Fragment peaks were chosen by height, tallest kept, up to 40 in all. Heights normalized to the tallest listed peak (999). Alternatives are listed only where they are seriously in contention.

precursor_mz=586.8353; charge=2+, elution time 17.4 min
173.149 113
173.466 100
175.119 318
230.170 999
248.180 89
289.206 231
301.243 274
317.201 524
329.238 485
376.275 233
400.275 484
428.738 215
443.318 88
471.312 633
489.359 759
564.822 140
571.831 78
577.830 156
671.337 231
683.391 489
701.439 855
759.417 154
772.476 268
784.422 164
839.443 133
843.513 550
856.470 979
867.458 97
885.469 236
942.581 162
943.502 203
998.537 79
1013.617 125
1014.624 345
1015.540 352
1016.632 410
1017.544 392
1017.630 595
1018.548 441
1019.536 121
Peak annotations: 175.119 is y1 +R; 759.417 is y6; 856.470 is y7 +P; 428.738 is y7^2+; 317.201 is b1 +(tmt)-S; 671.337 is b4 +PPC(cam); 784.422 is b5 +L; 885.469 is b6 +T; 839.443 is y7-17; 867.458 is b6-18; 289.206 is a1; 577.830 is precursor-18^2+; 230.170 is tag ion
Peptide: (tmt)-SPPC(cam)LTIR
Probability: 0.99
Modified residues: a TMT 6/10/11-plex tag on the N-terminus and carbamidomethylation on C4 | Elemental formula: C48[13C]4H90N13[15N]O14S | Error: -2.2 ppm | Share of listed intensity explained: 33% | Cleavages seen: 6 of 7 | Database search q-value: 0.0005 | Measured neutral mass: 1171.656 Da | Residues whose order the peaks leave open: P3-C4
Probable co-eluting peptide: (tmt)-VAAPDLK(tmt) (2+), giving 376.275 is y1; 400.275 is b2; 471.312 is b3; 489.359 is y2; 683.391 is b5; 701.439 is y4; 772.476 is y5; 843.513 is y6

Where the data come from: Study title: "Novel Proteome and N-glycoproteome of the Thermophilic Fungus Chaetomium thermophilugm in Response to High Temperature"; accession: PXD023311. Source organism: Thermochaetoides thermophila. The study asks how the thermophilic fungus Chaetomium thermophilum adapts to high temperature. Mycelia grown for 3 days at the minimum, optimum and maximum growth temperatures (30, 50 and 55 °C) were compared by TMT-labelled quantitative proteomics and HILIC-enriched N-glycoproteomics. Recorded for this sample: strain: CGMCC 3.17990; material: mycelium; medium: CCM medium; time: 3 days growth; temperature: 30, 50 and 55 °C mixed in one TMT set; fraction: 5. The proteins had been digested by trypsin. Instrument: Q Exactive Plus, HCD.